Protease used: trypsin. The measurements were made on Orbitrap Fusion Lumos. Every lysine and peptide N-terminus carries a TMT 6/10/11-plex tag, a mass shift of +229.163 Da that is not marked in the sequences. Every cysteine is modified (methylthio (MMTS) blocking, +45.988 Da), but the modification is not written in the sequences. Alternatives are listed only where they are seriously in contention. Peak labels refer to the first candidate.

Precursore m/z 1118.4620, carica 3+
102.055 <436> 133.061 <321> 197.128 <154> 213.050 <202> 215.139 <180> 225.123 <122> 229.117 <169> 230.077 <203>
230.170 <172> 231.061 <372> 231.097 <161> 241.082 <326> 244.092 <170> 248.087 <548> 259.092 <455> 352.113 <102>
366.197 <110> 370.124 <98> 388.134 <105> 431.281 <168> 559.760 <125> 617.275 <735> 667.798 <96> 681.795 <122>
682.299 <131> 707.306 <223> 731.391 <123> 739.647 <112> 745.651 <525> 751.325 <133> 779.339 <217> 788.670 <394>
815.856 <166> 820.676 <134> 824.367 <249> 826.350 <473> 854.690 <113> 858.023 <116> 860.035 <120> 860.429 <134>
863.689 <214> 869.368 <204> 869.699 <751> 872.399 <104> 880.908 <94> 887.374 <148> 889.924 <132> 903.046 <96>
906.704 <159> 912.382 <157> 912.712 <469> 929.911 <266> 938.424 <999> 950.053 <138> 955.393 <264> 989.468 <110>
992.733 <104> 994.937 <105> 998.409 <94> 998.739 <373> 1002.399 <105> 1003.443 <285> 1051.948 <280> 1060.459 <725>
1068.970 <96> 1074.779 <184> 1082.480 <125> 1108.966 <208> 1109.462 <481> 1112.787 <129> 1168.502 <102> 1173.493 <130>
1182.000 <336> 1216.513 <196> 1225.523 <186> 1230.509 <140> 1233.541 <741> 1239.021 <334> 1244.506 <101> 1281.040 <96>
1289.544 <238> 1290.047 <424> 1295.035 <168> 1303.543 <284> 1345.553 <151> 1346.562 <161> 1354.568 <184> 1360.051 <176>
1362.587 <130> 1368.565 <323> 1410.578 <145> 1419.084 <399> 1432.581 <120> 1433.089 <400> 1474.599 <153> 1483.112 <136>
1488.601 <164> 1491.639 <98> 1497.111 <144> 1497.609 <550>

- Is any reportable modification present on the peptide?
  No modifications to list.

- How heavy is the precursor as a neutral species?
  Computed: 3352.364 Da. Method: (m/z − 1.00728) × 3.

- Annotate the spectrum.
  133.06 y1 +N, 248.09 y2 +D, 731.39 b4, 366.20 b4++, 860.43 b5 +E, 989.47 b6 +E, 559.76 b7++ +E, 1233.54 b8 +D, 617.28 b8++, 1362.59 b9 +E, 681.80 b9++, 1491.64 b10 +E, 824.37 b11++ +R, 880.91 b12++ +L, 938.42 b13++ +D, 1060.46 b15++ +ED, 1182.00 b17++ +DQ, 1239.02 b18++ +N, 1303.54 b19++ +E, 1432.58 b21++ +EE, 1497.11 b22++ +E, 230.08 y2-H2O, 231.06 y2-NH3, 1216.51 b8-NH3, 1345.55 b9-NH3, 1474.60 b10-NH3, 815.86 b11-NH3++, 872.40 b12-NH3++, 929.91 b13-NH3++, 1051.95 b15-NH3++, 1108.97 b16-H2O++, 1109.46 b16-NH3++, 1173.49 b17-NH3++, 1230.51 b18-NH3++, 1295.04 b19-NH3++, 1488.60 b22-NH3++, 1112.79 precursor-NH3+++, 229.12 LD internal, 231.10 EE-CO internal, 241.08 EE-H2O internal, 244.09 DQ internal, 259.09 EE internal, 370.12 EEE-H2O internal, 388.13 EEE internal, 102.06 immonium E, 230.17 tag ion, 682.30 b9++ 13C, 1346.56 b9-NH3 13C, 1433.09 b21++ 13C

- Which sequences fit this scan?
  SREEEEEDEERLDEDDQNEEEEIDN
Est. probability: 99%

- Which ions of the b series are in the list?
  b4, b5, b6, b7, b8, b9, b10, b11, b12, b13, b15, b17, b18, b19, b21 and b22.

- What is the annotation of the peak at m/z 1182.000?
  Ion: b17++. m/z: 1182.000. Corresponds to the first 17 residues (SREEEEEDEERLDEDDQ), charge 2+.